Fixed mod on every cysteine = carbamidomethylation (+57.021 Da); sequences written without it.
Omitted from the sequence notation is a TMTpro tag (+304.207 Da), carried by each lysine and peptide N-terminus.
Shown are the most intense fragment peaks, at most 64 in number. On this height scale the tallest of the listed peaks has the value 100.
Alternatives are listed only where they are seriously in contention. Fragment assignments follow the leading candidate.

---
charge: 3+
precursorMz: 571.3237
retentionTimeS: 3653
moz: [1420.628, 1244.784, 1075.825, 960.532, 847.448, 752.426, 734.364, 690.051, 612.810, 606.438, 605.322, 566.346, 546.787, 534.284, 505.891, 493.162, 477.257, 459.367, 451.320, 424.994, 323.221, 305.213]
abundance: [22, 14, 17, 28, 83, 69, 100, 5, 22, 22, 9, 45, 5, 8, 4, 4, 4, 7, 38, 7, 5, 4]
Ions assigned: {"y1": 451.320, "y2": 566.346, "y3": 752.426, "b2": 477.257, "b3": 534.284, "b4": 605.322, "b5": 734.364, "b6": 847.448, "b7": 960.532, "cleaved tag": 305.213}
Best match: GDGAELIWDK
Chance of being right: 0.99
Calculated monoisotopic mass: 1710.9438 Da
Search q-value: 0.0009
Protein match: SUMO-activating enzyme subunit 2 (UBA2, Q9UBT2)
Location: 337-346
Protein's organism: Homo sapiens
Neutral mass: 1710.949 Da

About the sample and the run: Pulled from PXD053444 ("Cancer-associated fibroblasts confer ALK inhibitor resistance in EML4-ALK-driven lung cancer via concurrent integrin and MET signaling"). The sample analysed here came from Homo sapiens. The sample: run type: fraction series; extract: whole proteome (no phospho-enrichment); tmt channels: vehicle (DMSO) or ALK inhibitor (AL1), monoculture or coculture with fibroblasts, 4 replicates each; fraction: 12. Peptides were generated by digestion with trypsin. The measurements were made on Q Exactive.